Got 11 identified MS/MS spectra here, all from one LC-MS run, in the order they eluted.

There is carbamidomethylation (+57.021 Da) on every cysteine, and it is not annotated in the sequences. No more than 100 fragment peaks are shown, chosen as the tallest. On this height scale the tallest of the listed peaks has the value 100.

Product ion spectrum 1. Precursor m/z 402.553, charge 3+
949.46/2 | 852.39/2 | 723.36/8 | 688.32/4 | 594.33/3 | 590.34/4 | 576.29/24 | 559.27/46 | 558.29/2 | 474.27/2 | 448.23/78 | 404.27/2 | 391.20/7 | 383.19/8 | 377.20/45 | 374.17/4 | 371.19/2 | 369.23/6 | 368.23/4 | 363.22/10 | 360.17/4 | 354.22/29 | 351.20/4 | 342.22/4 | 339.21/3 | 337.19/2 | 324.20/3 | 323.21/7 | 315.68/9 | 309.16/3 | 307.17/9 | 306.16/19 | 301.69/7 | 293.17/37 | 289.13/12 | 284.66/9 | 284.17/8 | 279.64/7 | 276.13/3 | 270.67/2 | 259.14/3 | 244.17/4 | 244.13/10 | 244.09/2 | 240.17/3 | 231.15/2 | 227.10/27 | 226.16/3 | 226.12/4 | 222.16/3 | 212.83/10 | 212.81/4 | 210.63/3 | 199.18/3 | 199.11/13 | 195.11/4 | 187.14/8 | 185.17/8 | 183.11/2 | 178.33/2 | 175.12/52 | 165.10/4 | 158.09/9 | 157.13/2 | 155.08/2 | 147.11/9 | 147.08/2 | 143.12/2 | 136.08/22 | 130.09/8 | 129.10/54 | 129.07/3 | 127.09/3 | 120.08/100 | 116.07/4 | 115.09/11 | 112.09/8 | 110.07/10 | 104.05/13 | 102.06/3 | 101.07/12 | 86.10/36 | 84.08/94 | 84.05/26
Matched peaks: 120.08 (imm. F), 84.08 (imm. K-17), 448.23 (y(4)), 129.10 (b(2)(2+)), 175.12 (y(1)), 559.27 (y(5)-17), 377.20 (y(3)), 227.10 (internal PE), 84.05 (imm. E-18), 576.29 (y(5)), 306.16 (y(2)), 199.11 (internal PE-28), 104.05 (imm. M), 101.07 (imm. Q), 289.13 (y(2)-17), 315.68 (b(5)(2+)), 307.17 (b(5)-17(2+)), 158.09 (y(1)-17), 112.09 (imm. R-17), 723.36 (y(6)), 374.17 (internal PEF), 360.17 (y(3)-17), 102.06 (imm. E), 226.16 (internal KP), 240.17 (b(2)-17), 276.13 (internal FQ), 949.46 (y(8)), 852.39 (y(7)), 371.19 (b(6)-17(2+))
Candidate: KKPEFQAAMR (prob. 99%)
Theoretical neutral mass: 1204.6387 Da
Measured neutral mass: 1204.637 Da

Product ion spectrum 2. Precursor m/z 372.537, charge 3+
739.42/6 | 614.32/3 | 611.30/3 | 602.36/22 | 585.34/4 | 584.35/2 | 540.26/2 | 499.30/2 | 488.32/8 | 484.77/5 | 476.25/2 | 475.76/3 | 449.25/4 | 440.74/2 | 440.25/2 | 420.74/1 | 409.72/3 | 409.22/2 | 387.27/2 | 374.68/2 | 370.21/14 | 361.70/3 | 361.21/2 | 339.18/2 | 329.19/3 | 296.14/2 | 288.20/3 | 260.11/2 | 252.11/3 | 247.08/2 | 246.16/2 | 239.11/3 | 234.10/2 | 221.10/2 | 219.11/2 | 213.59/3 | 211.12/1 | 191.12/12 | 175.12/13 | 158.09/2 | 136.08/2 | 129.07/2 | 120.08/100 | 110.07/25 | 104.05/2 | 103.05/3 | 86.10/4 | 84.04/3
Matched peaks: 120.08 (imm. F), 110.07 (imm. H), 602.36 (y(5)), 370.21 (y(6)(2+)), 175.12 (y(1)), 191.12 (a(2)), 488.32 (y(4)), 739.42 (y(6)), 484.77 (y(9)(2+)), 449.25 (y(8)(2+)), 585.34 (y(5)-17), 86.10 (imm. L/I), 475.76 (y(9)-18(2+)), 361.70 (y(6)-17(2+)), 239.11 (internal TH), 288.20 (y(2)), 252.11 (internal HN), 158.09 (y(1)-17), 219.11 (b(2)), 361.21 (y(6)-18(2+)), 387.27 (y(3)), 221.10 (internal TH-18), 440.25 (y(8)-18(2+)), 476.25 (y(9)-17(2+)), 584.35 (y(5)-18), 129.07 (internal AG), 440.74 (y(8)-17(2+)), 296.14 (internal GTH), 211.12 (internal TH-28), 420.74 (y(7)(2+))
Candidate: FAGTHNTVIR (prob. 99%)
Theoretical neutral mass: 1114.5883 Da
Measured neutral mass: 1114.589 Da

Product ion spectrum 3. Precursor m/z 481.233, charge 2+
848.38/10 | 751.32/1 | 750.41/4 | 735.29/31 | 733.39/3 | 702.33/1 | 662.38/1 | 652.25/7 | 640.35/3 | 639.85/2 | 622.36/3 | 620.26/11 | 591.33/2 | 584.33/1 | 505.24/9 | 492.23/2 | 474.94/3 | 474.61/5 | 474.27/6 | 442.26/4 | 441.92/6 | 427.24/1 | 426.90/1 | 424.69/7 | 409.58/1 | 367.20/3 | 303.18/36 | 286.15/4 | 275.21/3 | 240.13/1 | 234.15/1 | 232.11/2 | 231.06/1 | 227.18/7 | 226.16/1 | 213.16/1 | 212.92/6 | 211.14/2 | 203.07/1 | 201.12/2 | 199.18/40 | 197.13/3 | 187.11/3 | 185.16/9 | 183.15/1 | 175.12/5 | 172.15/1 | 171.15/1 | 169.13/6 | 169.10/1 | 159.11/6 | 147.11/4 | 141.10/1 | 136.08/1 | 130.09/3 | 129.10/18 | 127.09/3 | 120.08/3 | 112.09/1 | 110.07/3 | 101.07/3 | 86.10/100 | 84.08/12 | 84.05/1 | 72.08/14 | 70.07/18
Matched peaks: 86.10 (imm. L/I), 199.18 (a(2)), 303.18 (y(2)), 735.29 (y(6)), 620.26 (y(5)), 848.38 (y(7)), 505.24 (y(4)), 424.69 (y(7)(2+)), 227.18 (b(2)), 175.12 (y(1)), 286.15 (y(2)-17), 101.07 (imm. Q), 203.07 (internal DS), 84.05 (imm. Q-17), 231.06 (internal DD), 112.09 (imm. R-17)
Candidate: LLDDSDQR (prob. 99%)
Theoretical neutral mass: 960.4512 Da
Measured neutral mass: 960.451 Da

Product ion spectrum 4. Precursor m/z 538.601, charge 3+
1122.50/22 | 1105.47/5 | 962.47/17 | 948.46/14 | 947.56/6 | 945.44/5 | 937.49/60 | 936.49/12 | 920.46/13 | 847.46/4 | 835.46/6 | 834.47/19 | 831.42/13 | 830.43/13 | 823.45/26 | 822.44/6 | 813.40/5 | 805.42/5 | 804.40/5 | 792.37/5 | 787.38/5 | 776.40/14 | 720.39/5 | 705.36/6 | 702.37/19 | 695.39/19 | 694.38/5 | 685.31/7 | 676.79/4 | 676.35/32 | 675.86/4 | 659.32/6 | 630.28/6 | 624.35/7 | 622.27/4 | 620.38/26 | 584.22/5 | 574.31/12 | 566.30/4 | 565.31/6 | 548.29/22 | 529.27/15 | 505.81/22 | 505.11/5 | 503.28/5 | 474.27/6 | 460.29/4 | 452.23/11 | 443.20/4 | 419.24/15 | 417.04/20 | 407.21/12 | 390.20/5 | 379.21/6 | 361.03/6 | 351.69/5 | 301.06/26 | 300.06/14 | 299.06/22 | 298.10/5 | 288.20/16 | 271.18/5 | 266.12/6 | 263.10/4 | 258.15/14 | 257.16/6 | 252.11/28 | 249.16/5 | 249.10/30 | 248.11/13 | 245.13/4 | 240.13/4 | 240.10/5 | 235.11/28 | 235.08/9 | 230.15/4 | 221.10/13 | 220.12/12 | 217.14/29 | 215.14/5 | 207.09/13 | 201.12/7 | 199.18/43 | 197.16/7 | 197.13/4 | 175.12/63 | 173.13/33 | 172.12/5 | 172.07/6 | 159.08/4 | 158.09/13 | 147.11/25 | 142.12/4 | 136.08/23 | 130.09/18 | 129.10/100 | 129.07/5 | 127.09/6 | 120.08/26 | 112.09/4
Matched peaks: 175.12 (y(1)), 199.18 (a(2)), 676.35 (y(5)), 1122.50 (y(9)), 548.29 (y(4)), 962.47 (y(8)), 288.20 (y(2)), 419.24 (y(3)), 158.09 (y(1)-17), 685.31 (y(11)-18(2+)), 630.28 (y(10)(2+)), 379.21 (internal IQH), 659.32 (y(5)-17), 787.38 (y(6)-17), 1105.47 (y(9)-17), 271.18 (y(2)-17), 804.40 (y(6)), 945.44 (y(8)-17), 112.09 (imm. R-17)
Candidate: IIQHCGTQQEMLR (prob. 99%)
Theoretical neutral mass: 1612.7814 Da
Measured neutral mass: 1612.781 Da

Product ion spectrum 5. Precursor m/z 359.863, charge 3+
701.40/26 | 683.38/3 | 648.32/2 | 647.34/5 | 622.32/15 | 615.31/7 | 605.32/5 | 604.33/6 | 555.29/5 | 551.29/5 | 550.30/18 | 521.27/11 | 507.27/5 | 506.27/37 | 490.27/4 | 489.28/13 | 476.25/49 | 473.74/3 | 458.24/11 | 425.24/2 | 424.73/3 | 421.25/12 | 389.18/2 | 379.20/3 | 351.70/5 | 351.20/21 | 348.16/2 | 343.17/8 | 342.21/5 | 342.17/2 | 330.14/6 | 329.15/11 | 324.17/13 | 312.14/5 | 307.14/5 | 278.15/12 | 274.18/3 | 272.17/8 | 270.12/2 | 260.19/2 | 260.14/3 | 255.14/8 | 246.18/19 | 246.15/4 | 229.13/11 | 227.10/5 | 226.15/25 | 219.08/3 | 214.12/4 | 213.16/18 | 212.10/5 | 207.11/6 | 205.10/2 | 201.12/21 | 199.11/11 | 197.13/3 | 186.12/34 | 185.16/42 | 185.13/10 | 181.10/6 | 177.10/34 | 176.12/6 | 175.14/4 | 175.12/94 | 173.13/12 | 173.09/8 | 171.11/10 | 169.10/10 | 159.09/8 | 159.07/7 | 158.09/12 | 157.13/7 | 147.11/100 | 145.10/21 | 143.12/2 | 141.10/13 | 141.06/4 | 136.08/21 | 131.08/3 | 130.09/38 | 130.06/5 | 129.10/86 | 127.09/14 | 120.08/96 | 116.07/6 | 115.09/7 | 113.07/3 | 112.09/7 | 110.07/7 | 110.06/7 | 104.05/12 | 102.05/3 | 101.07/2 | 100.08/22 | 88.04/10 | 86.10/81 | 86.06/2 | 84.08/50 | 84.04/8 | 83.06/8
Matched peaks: 147.11 (y(1)), 120.08 (imm. F), 129.10 (y(1)-18), 84.08 (imm. K-17), 476.25 (y(4)), 130.09 (y(1)-17), 701.40 (y(6)), 351.20 (y(6)(2+)), 145.10 (a(2)), 104.05 (imm. M), 278.15 (y(2)), 458.24 (y(4)-18), 173.09 (b(2)), 181.10 (y(3)-18(2+)), 212.10 (b(3)-18), 379.20 (y(3))
Candidate: ATGFPKPTMK (prob. 99%)
Theoretical neutral mass: 1076.5689 Da
Measured neutral mass: 1076.567 Da

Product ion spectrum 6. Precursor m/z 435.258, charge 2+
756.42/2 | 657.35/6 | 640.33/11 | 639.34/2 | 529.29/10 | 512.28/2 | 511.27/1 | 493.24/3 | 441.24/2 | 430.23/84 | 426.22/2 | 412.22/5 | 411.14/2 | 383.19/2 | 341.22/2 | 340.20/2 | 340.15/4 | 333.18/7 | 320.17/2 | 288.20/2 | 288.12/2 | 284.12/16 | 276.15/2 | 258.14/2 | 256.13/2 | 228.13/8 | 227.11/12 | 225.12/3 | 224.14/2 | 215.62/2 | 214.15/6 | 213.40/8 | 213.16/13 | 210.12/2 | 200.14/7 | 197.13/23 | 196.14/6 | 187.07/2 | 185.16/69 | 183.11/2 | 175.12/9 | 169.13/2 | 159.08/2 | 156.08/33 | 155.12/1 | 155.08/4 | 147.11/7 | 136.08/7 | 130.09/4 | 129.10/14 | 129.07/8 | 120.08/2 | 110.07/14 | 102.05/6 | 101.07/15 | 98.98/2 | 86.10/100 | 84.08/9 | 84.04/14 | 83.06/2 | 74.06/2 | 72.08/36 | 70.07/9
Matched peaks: 86.10 (imm. L/I), 430.23 (y(4)), 185.16 (a(2)), 72.08 (imm. V), 197.13 (internal VP), 284.12 (internal PGE), 101.07 (imm. Q), 84.04 (imm. E-18), 129.10 (y(1)-18), 213.16 (b(2)), 640.33 (y(6)-17), 529.29 (y(5)), 70.07 (imm. P), 84.08 (imm. K-17), 228.13 (internal VQ), 333.18 (y(3)), 200.14 (internal VQ-28), 147.11 (y(1)), 657.35 (y(6)), 102.05 (imm. E), 412.22 (y(4)-18), 155.08 (internal PG), 130.09 (y(1)-17), 258.14 (y(2)-18), 169.13 (internal VP-28), 276.15 (y(2)), 320.17 (y(6)-18(2+)), 639.34 (y(6)-18), 341.22 (b(3)), 187.07 (internal GE), 383.19 (internal VPGE), 159.08 (internal GE-28), 756.42 (y(7)), 215.62 (y(4)(2+))
Candidate: LVQVPGEK (prob. 99%)
Theoretical neutral mass: 868.5018 Da
Measured neutral mass: 868.501 Da

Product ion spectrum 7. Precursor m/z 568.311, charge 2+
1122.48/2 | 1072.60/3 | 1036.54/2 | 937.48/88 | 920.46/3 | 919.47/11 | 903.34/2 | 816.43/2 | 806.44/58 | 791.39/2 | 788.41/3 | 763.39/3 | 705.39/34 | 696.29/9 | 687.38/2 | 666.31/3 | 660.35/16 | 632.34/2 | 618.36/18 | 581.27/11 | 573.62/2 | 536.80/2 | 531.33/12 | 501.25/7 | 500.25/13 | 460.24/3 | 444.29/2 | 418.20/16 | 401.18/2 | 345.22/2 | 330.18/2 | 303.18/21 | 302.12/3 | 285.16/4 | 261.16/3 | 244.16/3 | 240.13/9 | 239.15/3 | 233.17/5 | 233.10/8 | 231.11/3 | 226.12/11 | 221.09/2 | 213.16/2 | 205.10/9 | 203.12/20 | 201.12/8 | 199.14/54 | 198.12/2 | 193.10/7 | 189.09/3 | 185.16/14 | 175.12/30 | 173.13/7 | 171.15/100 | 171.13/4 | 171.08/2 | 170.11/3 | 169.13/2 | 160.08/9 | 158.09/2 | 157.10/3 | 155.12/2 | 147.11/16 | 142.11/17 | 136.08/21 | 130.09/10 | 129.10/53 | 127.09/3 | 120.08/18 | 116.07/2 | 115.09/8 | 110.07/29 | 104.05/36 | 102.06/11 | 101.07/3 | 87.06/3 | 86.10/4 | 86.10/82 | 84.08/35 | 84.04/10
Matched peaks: 171.15 (a(2)), 937.48 (y(9)), 806.44 (y(8)), 199.14 (b(2)), 104.05 (imm. M), 705.39 (y(7)), 175.12 (y(1)), 203.12 (internal VM-28), 618.36 (y(6)), 500.25 (b(5)-18), 531.33 (y(5)), 919.47 (y(9)-18), 205.10 (internal MT-28), 233.10 (internal MT), 920.46 (y(9)-17), 189.09 (internal TS), 231.11 (internal VM), 460.24 (y(9)-18(2+)), 345.22 (y(3)), 1036.54 (y(10)), 330.18 (b(3)), 791.39 (b(8)), 444.29 (y(4)), 158.09 (y(1)-17), 687.38 (y(7)-18), 171.08 (internal TS-18)
Candidate: VVMTSSSVAVR (prob. 99%)
Theoretical neutral mass: 1134.6067 Da
Measured neutral mass: 1134.607 Da

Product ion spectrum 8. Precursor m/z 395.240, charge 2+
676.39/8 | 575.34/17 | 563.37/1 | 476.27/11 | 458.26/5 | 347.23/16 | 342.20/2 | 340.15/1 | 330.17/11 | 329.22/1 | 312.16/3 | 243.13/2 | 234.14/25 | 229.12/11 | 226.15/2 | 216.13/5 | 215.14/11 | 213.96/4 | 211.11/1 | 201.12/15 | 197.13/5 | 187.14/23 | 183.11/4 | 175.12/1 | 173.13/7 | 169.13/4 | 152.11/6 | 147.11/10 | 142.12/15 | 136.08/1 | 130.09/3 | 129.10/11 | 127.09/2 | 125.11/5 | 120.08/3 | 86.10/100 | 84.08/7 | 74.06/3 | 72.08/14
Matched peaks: 86.10 (imm. L/I), 234.14 (y(2)), 187.14 (a(2)), 575.34 (y(5)), 347.23 (y(3)), 201.12 (internal TV), 72.08 (imm. V), 330.17 (internal TVE), 476.27 (y(4)), 229.12 (internal VE), 215.14 (b(2)), 129.10 (y(1)-18), 147.11 (y(1)), 676.39 (y(6)), 84.08 (imm. K-17), 173.13 (internal TV-28), 216.13 (y(2)-18), 458.26 (y(4)-18), 197.13 (b(2)-18), 183.11 (internal TV-18), 312.16 (internal TVE-18), 130.09 (y(1)-17), 74.06 (imm. T), 243.13 (internal EL), 342.20 (internal VEL), 211.11 (internal VE-18), 329.22 (y(3)-18)
Candidate: LTVELSK (prob. 99%)
Theoretical neutral mass: 788.4644 Da
Measured neutral mass: 788.465 Da

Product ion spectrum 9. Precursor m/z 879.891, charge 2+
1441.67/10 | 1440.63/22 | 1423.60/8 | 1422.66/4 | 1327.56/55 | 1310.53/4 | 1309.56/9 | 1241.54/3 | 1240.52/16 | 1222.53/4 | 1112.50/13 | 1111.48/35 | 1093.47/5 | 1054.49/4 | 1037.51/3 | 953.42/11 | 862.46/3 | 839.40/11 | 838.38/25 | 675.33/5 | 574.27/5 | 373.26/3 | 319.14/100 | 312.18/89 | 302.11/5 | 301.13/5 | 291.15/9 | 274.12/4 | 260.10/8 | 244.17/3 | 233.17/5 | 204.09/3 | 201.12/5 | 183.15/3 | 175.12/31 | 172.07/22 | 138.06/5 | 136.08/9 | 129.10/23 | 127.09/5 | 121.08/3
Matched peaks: 319.14 (b(3)), 312.18 (y(2)), 1327.56 (y(11)), 1111.48 (y(9)), 175.12 (y(1)), 838.38 (y(6)), 172.07 (b(2)), 1440.63 (y(12)), 1240.52 (y(10)), 953.42 (y(7)), 136.08 (imm. Y), 291.15 (a(3)), 1423.60 (y(12)-17), 675.33 (y(5)), 201.12 (internal IS), 302.11 (b(3)-17), 1093.47 (y(9)-18), 301.13 (b(3)-18), 574.27 (y(4)), 1310.53 (y(11)-17)
Candidate: NGFISEGTDYTFDHR (prob. 99%)
Theoretical neutral mass: 1757.7645 Da
Measured neutral mass: 1757.767 Da

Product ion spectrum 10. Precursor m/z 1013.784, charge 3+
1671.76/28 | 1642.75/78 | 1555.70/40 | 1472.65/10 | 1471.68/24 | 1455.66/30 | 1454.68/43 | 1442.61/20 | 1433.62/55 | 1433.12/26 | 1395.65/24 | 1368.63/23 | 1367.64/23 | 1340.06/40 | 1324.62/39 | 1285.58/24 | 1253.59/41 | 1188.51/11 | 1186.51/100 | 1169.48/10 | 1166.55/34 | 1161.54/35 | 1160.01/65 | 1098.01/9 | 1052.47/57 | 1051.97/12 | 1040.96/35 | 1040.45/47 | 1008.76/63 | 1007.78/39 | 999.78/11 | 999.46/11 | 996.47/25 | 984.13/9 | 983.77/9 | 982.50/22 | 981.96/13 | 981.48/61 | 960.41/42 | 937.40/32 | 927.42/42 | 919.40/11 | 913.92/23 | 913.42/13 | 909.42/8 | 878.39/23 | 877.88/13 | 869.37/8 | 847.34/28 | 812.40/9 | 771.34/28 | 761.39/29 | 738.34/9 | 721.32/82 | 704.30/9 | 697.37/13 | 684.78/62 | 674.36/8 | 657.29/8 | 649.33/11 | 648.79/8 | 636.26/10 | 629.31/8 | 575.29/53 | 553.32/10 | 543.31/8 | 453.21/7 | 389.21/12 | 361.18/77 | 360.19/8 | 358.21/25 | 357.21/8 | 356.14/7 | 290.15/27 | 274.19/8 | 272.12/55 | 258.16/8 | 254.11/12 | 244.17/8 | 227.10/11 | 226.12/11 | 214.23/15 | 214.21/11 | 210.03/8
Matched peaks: 1186.51 (y(10)), 721.32 (b(6)), 361.18 (y(3)), 1160.01 (y(19)(2+)), 684.78 (b(11)(2+)), 1433.62 (y(24)-17(2+)), 1040.45 (b(17)(2+)), 960.41 (y(8)), 927.42 (b(15)(2+)), 1340.06 (b(22)(2+)), 1007.78 (prec-18(3+)), 937.40 (b(8)), 1671.76 (y(14)), 847.34 (y(7)), 290.15 (y(2)), 1433.12 (b(24)(2+)), 1285.58 (y(11)), 1471.68 (y(12)), 877.88 (b(14)(2+)), 1051.97 (y(17)(2+)), 919.40 (b(8)-18), 227.10 (internal PE), 1169.48 (y(10)-17), 704.30 (b(6)-17), 258.16 (b(2)), 869.37 (b(14)-17(2+))
Candidate: RTQGYDSECRDSIWVPELPNCDADR (prob. 99%)
Theoretical neutral mass: 3038.3247 Da
Measured neutral mass: 3038.330 Da
Probably mixed in: EAAISTSNSGQGYSVWVDR [z=2] - 272.12 (b(3)), 389.21 (y(3)), 575.29 (y(4)), 674.36 (y(5)), 761.39 (y(6)), 981.48 (y(8)), 1166.55 (y(10)), 1253.59 (y(11)), 1367.64 (y(12)), 1555.70 (y(14)), 1642.75 (y(15))

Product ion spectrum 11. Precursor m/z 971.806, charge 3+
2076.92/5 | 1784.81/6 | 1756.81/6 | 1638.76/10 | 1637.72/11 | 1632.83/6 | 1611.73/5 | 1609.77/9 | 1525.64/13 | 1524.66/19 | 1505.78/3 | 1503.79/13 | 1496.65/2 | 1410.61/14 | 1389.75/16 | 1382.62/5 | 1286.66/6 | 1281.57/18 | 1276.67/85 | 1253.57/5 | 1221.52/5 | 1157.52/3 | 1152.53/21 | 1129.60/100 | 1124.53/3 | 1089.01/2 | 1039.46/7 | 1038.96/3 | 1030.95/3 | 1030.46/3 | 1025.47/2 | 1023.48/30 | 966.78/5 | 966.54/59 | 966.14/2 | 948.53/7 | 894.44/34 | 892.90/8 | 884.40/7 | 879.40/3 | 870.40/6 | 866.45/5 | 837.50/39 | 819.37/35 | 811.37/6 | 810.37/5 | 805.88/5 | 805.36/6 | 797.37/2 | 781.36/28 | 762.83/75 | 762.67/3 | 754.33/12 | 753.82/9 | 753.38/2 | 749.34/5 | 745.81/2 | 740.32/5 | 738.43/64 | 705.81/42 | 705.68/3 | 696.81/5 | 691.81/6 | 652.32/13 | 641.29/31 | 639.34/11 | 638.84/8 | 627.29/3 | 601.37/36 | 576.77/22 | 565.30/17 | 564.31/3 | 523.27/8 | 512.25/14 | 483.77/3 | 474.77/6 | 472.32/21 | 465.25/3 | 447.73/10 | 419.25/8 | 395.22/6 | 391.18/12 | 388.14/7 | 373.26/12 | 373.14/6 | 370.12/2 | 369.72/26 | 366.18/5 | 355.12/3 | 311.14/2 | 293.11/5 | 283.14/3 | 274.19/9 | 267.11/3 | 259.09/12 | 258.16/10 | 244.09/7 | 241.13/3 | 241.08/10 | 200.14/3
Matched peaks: 1129.60 (y(9)), 1276.67 (y(10)), 762.83 (b(12)(2+)), 738.43 (y(6)), 966.54 (y(8)), 705.81 (b(11)(2+)), 837.50 (y(7)), 601.37 (y(5)), 819.37 (b(13)(2+)), 894.44 (b(7)), 641.29 (b(10)(2+)), 1023.48 (b(8)), 781.36 (b(6)), 369.72 (y(6)(2+)), 576.77 (b(9)(2+)), 1152.53 (b(9)), 472.32 (y(4)), 1524.66 (b(12)), 1281.57 (b(10)), 565.30 (y(9)(2+)), 1389.75 (y(11)), 512.25 (b(8)(2+)), 1410.61 (b(11)), 652.32 (b(5)), 1503.79 (y(12)), 754.33 (b(12)-18(2+) 13C), 259.09 (internal EE), 373.26 (y(3)), 391.18 (b(6)(2+)), 1637.72 (b(13)), 639.34 (y(10)(2+) 13C), 241.08 (internal EE-18), 258.16 (b(2)), 447.73 (b(7)(2+)), 753.82 (b(12)-18(2+)), 274.19 (y(2)), 523.27 (b(4)), 892.90 (b(14)(2+)), 638.84 (y(10)(2+)), 419.25 (y(7)(2+)), 388.14 (internal EEE), 884.40 (b(14)-17(2+)), 244.09 (internal EN), 948.53 (y(8)-18), 1039.46 (b(16)(2+) 13C), 373.14 (internal EEN), 474.77 (y(8)-18(2+)), 1784.81 (b(14)), 395.22 (b(3)), 1756.81 (a(14)), 1632.83 (y(13)), 2076.92 (b(16)), 1382.62 (a(11)), 696.81 (b(11)-18(2+)), 366.18 (internal EVH), 293.11 (internal YE), 810.37 (b(13)-18(2+)), 1253.57 (a(10)), 866.45 (a(7)), 1038.96 (b(16)(2+)), 267.11 (internal HE), 1124.53 (a(9)), 355.12 (internal EEN-18), 283.14 (internal FY-28), 241.13 (b(2)-17), 483.77 (y(8)(2+)), 465.25 (internal VHEV), 311.14 (internal FY), 370.12 (internal EEE-18)
Candidate: TRHQEEIEEEENLFYEVHEVVVR (prob. 99%)
Theoretical neutral mass: 2912.3941 Da
Measured neutral mass: 2912.396 Da

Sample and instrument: The sample derives from Dreissena polymorpha. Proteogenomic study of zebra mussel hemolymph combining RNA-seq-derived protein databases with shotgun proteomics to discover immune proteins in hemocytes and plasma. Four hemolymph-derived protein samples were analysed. enzyme=trypsin. For these measurements the instrument was Q Exactive.